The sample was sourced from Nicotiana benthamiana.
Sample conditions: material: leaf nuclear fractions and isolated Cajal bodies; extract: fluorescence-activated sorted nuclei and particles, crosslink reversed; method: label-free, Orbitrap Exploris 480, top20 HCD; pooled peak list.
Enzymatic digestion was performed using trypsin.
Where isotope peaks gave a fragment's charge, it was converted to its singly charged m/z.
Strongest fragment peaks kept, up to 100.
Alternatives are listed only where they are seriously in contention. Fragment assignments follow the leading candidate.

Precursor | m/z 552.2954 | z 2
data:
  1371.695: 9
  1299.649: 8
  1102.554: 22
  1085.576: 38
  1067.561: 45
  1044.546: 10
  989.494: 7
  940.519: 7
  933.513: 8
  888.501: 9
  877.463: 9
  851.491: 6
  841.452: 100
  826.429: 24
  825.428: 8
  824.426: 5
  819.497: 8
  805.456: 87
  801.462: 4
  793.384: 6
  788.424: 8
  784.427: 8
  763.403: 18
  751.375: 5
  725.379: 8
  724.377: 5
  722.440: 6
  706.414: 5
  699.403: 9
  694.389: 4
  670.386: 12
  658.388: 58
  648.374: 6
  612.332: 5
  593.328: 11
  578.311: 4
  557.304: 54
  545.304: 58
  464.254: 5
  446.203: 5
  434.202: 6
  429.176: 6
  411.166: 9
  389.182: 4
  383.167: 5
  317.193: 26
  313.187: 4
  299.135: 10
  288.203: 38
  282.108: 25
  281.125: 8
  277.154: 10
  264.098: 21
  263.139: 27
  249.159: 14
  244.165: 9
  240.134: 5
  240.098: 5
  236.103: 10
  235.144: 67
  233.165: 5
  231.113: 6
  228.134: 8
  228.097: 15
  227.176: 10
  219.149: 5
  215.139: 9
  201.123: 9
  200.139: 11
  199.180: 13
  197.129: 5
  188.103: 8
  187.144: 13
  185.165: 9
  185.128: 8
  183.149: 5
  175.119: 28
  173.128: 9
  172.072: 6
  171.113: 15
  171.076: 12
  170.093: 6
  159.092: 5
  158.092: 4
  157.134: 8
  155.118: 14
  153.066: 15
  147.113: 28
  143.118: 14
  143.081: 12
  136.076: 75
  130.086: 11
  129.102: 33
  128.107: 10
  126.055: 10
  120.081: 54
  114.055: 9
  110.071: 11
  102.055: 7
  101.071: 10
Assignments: 136.08 is immonium Y, 158.09 is y1-17, 175.12 is y1, 235.14 is a2, 263.14 is b2, 288.20 is y2, 434.20 is b4, 557.30 is y5, 670.39 is y6, 784.43 is y7, 824.43 is y8-17, 841.45 is y8, 940.52 is y9
Ranking:
1) YVGNLPGDIR: 0.99
Theoretical neutral mass: 1102.5771 Da; Explained intensity: 28%; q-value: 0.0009; Observed mass: 1102.576 Da